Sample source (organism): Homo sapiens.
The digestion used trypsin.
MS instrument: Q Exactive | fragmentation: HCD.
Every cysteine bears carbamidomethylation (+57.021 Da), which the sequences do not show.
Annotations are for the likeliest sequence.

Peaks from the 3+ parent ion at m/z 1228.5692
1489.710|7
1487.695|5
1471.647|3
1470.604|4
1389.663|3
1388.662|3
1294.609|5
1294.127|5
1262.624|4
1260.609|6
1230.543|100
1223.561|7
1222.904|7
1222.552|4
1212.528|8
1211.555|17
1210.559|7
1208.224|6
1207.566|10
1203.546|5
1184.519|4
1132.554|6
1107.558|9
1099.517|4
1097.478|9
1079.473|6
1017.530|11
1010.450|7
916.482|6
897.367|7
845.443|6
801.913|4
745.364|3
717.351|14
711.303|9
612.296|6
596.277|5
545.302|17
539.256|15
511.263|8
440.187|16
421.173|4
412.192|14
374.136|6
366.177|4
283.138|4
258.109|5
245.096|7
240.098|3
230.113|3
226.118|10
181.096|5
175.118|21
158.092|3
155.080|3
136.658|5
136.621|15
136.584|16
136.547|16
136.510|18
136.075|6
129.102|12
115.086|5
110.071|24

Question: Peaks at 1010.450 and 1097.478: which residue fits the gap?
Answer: A gap of 87.028 fits serine (S), residue mass 87.032.

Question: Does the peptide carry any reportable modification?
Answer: Yes, as follows: deamidation on N7 and oxidation on M13.

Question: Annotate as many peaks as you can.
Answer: 175.118: y1+; 545.302: y4+; 717.351: y6+; 845.443: y7+; 916.482: y8+; 1017.530: y9+; 1132.554: y10+; 1260.609: y11+; 1388.662: y12+; 1489.710: y13+; 745.364: y13++; 1107.558: y20++; 440.187: b4+; 539.256: b5+; 596.277: b6+; 711.303: b7+; 897.367: b9+; 1010.450: b10+; 1097.478: b11+; 1470.604: b14+; 158.092: y1-NH3+; 1079.473: b11-H2O+; 1203.546: b23-H2O++; 412.192: a4+; 511.263: a5+; 1222.904: precursor-NH3+++; 283.138: int PQG; 374.136: int PM(ox)E; 612.296: int PQGTLD; 110.071: Imm-H; 1389.663: y12+ M+1

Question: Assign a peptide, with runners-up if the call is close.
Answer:
1. TSNHVGN(deam)GEISPM(ox)EPQGTLDITQQDTAKGDQLER [0.95]

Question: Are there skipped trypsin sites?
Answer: The chain stayed uncut after K28, which makes 1.

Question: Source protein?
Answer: AT-rich interactive domain-containing protein 2 (ARID2, Q68CP9), residues 1381 to 1414.

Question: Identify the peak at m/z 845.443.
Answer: The m/z 845.443 peak is y7+, meaning the last 7 residues (KGDQLER), charge 1+.

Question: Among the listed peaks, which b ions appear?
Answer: b4, b5, b6, b7, b9, b10, b11 and b14.